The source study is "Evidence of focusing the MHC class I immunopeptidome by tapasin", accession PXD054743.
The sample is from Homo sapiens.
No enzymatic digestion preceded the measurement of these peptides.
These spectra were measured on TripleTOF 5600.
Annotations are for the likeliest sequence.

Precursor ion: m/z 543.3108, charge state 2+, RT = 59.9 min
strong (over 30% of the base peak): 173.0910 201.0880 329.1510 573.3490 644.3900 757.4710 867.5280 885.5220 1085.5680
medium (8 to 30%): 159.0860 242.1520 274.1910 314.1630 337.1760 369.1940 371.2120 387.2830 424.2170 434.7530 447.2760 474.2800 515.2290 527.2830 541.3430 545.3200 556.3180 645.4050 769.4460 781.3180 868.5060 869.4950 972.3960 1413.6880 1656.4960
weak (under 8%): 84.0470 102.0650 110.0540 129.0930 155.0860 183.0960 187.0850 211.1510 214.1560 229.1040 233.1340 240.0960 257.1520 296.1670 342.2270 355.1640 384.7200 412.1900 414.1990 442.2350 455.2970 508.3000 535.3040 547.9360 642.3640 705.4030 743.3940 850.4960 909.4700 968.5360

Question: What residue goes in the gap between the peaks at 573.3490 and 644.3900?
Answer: The gap amounts to 71.0410; the matching residue is alanine (A) at residue mass 71.0371.

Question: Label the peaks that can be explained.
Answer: 274.1910: y2, 573.3490: y4, 644.3900: y5, 757.4710: y6, 885.5220: y7, 201.0880: b2, 329.1510: b3, 442.2350: b4, 968.5360: b8, 556.3180: y4-NH3, 868.5060: y7-NH3, 434.7530: y7-NH3^2+, 424.2170: b4-H2O, 173.0910: a2, 214.1560: internal QL-CO, 242.1520: internal QL, 371.2120: internal LAW

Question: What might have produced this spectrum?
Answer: AEQLAWLRV (prob. 99%)

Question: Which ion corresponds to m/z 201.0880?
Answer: The m/z 201.0880 peak is b2, meaning the first 2 residues (AE), charge 1+.

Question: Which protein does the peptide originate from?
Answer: Transcription factor IIIB 50 kDa subunit (BRF2, Q9HAW0), residues 277 to 285.

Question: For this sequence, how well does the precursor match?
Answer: m/z calculated: 543.3087. Resulting error: +3.8 ppm.

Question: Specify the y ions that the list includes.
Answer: y2, y4, y5, y6 and y7.